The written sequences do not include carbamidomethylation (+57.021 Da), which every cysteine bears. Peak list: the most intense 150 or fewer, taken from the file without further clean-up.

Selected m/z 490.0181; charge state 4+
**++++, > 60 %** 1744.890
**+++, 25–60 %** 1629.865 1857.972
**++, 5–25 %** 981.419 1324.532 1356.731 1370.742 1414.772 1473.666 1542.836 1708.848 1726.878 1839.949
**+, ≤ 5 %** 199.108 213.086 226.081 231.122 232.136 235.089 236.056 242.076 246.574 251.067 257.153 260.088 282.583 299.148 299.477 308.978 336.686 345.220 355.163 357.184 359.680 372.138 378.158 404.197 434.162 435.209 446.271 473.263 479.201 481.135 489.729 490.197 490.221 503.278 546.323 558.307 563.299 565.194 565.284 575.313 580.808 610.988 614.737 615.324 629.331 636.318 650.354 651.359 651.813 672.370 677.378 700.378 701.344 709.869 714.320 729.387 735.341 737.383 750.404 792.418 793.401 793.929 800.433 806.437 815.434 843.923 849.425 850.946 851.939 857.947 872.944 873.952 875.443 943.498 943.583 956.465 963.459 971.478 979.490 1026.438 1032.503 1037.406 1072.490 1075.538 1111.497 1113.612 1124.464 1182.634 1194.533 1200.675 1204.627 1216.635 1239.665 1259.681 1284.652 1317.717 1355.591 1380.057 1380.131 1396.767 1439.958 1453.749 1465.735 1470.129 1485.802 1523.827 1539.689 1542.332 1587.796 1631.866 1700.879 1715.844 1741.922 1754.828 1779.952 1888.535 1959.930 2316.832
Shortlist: unknown
Measured neutral mass: 1956.043 Da

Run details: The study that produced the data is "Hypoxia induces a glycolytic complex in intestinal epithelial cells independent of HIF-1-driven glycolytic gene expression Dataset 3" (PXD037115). Sample organism: Homo sapiens. Proteins were cut into peptides with trypsin. Analysis was carried out on Q Exactive. Multiply charged fragments may be listed at their singly charged m/z, since the data were charge-deconvoluted.